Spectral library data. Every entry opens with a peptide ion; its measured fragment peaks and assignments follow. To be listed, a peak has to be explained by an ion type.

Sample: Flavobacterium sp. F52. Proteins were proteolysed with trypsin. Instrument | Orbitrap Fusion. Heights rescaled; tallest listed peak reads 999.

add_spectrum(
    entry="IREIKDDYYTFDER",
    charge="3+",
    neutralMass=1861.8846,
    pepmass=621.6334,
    Mz=[304.163,320.710,369.216,399.238,435.735,508.257,512.315,517.265,566.253,598.798,615.632,640.320,640.419,649.327,650.285,667.302,755.440,771.366,780.370,830.368,870.462,993.428,1033.529],
    abundance=[282,46,52,77,345,52,121,228,272,184,211,61,64,94,46,999,133,52,274,386,86,124,36],
    annotation=["y2","b5++","b6-H2O++","b3","b7++","b8-H2O++","b4","b8++","y4","b9++","prec-H2O+++","b10-H2O++","b5","b10++","y5-NH3","y5","b6","b12-H2O++","b12++","y6","b7","y7","b8"]
)
P(correct): 99%